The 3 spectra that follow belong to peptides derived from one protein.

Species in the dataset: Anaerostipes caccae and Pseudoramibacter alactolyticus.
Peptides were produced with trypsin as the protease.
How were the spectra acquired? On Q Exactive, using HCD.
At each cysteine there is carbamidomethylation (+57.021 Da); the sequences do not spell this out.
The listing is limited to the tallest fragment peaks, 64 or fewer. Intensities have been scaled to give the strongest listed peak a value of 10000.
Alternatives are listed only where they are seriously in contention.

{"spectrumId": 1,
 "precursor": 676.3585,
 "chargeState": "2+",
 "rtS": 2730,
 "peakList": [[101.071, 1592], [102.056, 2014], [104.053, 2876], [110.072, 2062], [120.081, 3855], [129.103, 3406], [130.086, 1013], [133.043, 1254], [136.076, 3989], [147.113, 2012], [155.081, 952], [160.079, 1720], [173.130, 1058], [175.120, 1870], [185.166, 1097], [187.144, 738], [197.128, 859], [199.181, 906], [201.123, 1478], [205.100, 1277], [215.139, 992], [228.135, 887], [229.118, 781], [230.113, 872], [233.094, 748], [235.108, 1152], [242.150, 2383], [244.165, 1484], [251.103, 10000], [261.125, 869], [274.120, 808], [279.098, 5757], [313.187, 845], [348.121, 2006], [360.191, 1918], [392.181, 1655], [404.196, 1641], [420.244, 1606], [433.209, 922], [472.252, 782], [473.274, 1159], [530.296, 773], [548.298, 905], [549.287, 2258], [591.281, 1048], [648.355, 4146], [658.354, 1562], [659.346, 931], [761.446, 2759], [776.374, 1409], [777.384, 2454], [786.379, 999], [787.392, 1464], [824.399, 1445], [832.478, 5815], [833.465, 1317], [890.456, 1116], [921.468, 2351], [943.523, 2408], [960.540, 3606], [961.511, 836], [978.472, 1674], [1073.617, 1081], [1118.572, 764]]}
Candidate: DYLQAIVETTAK
ID confidence: almost certain, 99%
Competing matches: none
Peak annotations:
Imm-Q	101.071
Imm-E	102.056
y1-H2O	129.103
y1-NH3	130.086
Imm-Y	136.076
y1	147.113
y2-NH3	201.123
internal VE	229.118
internal LQ	242.150
a2	251.103
b2	279.098
internal LQA	313.187
b3	392.181
y4	420.244
y9-NH3++	472.252
y5	549.287
b5	591.281
y6	648.355
y7	761.446
y8	832.478
y9-NH3	943.523
y9	960.540
y10	1073.617

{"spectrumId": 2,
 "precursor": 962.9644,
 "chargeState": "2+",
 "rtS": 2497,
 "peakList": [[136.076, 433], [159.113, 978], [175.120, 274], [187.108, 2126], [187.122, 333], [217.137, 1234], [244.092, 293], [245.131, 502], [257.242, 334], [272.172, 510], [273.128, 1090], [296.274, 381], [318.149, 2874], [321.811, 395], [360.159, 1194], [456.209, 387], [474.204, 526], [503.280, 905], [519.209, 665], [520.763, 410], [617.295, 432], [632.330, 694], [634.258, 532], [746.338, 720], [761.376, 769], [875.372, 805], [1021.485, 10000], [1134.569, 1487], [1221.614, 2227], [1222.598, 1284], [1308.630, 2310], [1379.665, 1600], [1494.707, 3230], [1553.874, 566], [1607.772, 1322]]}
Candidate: SVMIDASSLPYEENIEK
ID confidence: almost certain, 99%
Competing matches: none
Peak annotations:
Imm-Y	136.076
a2	159.113
b2	187.108
internal MI-CO	217.137
internal EN	244.092
internal MI	245.131
b3	318.149
internal MID	360.159
y4	503.280
internal PYEE	519.209
b6	617.295
y5	632.330
internal PYEENI	746.338
y6	761.376
y8	1021.485
y9	1134.569
y10	1221.614
y11	1308.630
y12	1379.665
y13	1494.707
y14	1607.772

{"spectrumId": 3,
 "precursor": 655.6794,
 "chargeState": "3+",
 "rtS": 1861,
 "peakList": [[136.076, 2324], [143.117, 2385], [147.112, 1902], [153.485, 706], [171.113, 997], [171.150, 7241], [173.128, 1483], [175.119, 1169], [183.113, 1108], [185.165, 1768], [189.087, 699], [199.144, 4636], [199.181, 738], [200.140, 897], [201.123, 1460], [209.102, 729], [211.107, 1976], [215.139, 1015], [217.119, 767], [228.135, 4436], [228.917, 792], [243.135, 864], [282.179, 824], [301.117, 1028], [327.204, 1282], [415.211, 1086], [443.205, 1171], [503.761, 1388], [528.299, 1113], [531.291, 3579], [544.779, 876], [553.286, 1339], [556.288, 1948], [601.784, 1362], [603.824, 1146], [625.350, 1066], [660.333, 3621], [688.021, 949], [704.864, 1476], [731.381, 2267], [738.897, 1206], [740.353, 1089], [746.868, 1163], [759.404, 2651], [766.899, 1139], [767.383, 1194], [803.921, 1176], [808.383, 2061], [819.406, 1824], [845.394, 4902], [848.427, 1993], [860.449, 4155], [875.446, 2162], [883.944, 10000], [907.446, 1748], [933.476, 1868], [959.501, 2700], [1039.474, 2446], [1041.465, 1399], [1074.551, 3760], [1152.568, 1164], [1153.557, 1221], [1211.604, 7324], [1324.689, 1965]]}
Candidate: VVAYAHLHDVTVEGELGR
ID confidence: almost certain, 99%
Competing matches: none
Peak annotations:
Imm-Y	136.076
internal VA-CO	143.117
internal VA	171.113
a2	171.150
internal VT-CO	173.128
y1	175.119
internal VT-H2O	183.113
b2	199.144
internal VT	201.123
internal AH	209.102
internal EL-CO	215.139
internal EL	243.135
internal AYAH	443.205
b9++	503.761
y5	531.291
b10++	553.286
b11++	603.824
y6	660.333
y13++	731.381
y7	759.404
y14++	766.899
y15++	848.427
y8	860.449
y16-NH3++	875.446
y16++	883.944
y17++	933.476
y9	959.501
y10	1074.551
y11	1211.604
y12	1324.689

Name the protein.
tagatose-bisphosphate aldolase (gatY, B0MEG7, Anaerostipes caccae).

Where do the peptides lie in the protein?
DYLQAIVETTAK (63-74), SVMIDASSLPYEENIEK (103-119), VVAYAHLHDVTVEGELGR (123-140).

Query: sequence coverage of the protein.
The peptides include 47 of the 287 residues of the protein (16%).